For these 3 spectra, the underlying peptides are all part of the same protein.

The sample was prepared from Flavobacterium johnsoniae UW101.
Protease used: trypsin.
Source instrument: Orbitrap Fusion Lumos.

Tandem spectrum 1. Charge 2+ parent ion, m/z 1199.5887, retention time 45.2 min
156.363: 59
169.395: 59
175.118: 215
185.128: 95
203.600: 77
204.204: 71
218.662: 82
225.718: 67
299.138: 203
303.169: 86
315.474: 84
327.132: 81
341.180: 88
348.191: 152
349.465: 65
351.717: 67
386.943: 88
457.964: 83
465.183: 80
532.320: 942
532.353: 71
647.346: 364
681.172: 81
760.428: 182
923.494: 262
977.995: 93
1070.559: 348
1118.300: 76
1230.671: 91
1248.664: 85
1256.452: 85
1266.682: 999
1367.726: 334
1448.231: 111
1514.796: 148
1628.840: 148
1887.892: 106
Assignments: 175.118 = y1 | 532.320 = y5 | 647.346 = y6 | 760.428 = y7 | 923.494 = y8 | 1070.559 = y9 | 1266.682 = y11 | 1367.726 = y12 | 1514.796 = y13 | 1628.840 = y14 | 185.128 = b2 | 348.191 = b3 | 1248.664 = y11-H2O | 299.138 = internal YY-CO | 327.132 = internal YY
Top candidate: LAYYGSDNFTPVFYLN(+0.98)GATKR (very strong, 99%)

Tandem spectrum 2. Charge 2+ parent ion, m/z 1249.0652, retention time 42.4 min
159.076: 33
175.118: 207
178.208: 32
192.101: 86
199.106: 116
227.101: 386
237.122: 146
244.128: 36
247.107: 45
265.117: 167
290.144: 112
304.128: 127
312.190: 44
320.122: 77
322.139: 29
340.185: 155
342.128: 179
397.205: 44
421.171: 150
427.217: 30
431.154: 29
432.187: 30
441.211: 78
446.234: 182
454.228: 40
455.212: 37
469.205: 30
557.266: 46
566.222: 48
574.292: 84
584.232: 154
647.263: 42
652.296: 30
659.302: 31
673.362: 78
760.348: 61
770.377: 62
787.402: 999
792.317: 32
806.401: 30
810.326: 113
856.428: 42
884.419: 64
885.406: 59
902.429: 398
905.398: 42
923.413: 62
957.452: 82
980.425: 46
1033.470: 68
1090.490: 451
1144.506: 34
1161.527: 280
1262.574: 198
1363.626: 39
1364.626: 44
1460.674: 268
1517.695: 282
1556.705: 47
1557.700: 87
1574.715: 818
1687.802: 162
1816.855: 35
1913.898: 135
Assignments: 175.118 = y1 | 290.144 = y2 | 446.234 = y4 | 574.292 = y5 | 673.362 = y6 | 787.402 = y7 | 902.429 = y8 | 1033.470 = y9 | 1090.490 = y10 | 1161.527 = y11 | 1262.574 = y12 | 1363.626 = y13 | 1460.674 = y14 | 1517.695 = y15 | 1574.715 = y16 | 1687.802 = y17 | 1816.855 = y18 | 1913.898 = y19 | 957.452 = y19^2+ | 265.117 = b2 | 322.139 = b3 | 469.205 = b4 | 584.232 = b5 | 810.326 = b7 | 923.413 = b8 | 980.425 = b9 | 557.266 = y5-NH3 | 770.377 = y7-NH3 | 884.419 = y8-H2O | 885.406 = y8-NH3 | 1144.506 = y11-NH3 | 1556.705 = y16-H2O | 1557.700 = y16-NH3 | 247.107 = b2-H2O | 304.128 = b3-H2O | 566.222 = b5-H2O | 792.317 = b7-H2O | 905.398 = b8-H2O | 237.122 = a2 | 441.211 = a4 | 159.076 = internal TG | 199.106 = internal PT | 227.101 = internal PE | 320.122 = internal GFD | 340.185 = internal PEI | 342.128 = internal DPE | 397.205 = internal PEIG | 421.171 = internal TGFD | 454.228 = internal PEIGG | 455.212 = internal DPEI | 1364.626 = y13 iso1
Top candidate: YTGFDPEIGGPTTAGMN(+0.98)NVQGVDR (very strong, 99%)

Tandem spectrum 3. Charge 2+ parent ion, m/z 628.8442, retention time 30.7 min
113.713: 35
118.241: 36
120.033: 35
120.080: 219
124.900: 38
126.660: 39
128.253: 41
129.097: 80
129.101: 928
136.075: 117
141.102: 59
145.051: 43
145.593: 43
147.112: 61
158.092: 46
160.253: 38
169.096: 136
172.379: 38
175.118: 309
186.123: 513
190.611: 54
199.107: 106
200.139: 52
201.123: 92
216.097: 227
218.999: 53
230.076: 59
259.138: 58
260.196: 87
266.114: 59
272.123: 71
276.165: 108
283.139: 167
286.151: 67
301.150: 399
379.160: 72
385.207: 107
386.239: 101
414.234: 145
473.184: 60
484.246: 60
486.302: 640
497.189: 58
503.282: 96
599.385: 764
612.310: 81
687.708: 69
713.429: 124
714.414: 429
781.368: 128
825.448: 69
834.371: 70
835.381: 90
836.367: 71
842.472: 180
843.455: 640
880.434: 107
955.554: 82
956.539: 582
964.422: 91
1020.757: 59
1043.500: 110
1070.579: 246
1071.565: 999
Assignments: 175.118 = y1 | 276.165 = y2 | 486.302 = y4 | 599.385 = y5 | 714.414 = y6 | 843.455 = y7 | 956.539 = y8 | 1071.565 = y9 | 186.123 = b2 | 301.150 = b3 | 414.234 = b4 | 158.092 = y1-NH3 | 259.138 = y2-NH3 | 825.448 = y7-H2O | 169.096 = b2-NH3 | 283.139 = b3-H2O | 386.239 = a4 | 473.184 = internal DLEN(+0.98)
Top candidate: GKDLEN(+0.98)LPITR (very strong, 98%)

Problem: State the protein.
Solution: SusC-like TonB-dependent receptor (Fjoh_1560, A5FJN2).

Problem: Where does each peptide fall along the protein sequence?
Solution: GKDLENLPITR (127-137), LAYYGSDNFTPVFYLNGATKR (480-500), YTGFDPEIGGPTTAGMNNVQGVDR (1009-1032).

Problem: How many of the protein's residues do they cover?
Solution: The protein has 1049 residues and they cover 56 of them (5%).